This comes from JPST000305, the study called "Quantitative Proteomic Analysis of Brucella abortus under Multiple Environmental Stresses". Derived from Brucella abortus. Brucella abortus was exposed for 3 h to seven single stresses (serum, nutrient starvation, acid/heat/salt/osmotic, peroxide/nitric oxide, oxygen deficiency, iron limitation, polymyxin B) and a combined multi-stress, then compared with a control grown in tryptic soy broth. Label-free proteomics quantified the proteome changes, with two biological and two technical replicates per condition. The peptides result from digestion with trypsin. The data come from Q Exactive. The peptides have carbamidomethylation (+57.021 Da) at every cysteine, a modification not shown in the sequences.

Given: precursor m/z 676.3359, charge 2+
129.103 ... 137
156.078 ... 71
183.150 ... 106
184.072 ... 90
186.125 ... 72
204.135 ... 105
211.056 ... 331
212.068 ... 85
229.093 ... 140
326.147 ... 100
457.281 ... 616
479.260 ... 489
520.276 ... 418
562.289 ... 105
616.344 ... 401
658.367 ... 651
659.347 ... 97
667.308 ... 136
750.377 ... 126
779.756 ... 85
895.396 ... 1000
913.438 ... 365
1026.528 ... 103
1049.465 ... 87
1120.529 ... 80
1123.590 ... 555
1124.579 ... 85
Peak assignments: 204.135 is y2, 457.281 is y5, 750.377 is y8, 913.438 is y9, 1026.528 is y10, 1123.590 is y11, 562.289 is y11^2, 229.093 is b2, 326.147 is b3, 895.396 is b8, 1049.465 is b10, 129.103 is y1-H2O, 186.125 is y2-H2O, 212.068 is b2-NH3, 667.308 is PLYVGD[Cation:Na] internal
Top hit: NNPLYVGDPGVGK and a sodium ion in place of a proton (+21.982 Da), position not fixed by the fragments
Probability: 0.90
Close rivals: none
Protein: ClpA, ATP-dependent Clp protease, ATP-binding subunit ClpA (clpA, Q57CX0)
Residues: 220-232
Organism: Brucella abortus
Neutral mass: 1350.657 Da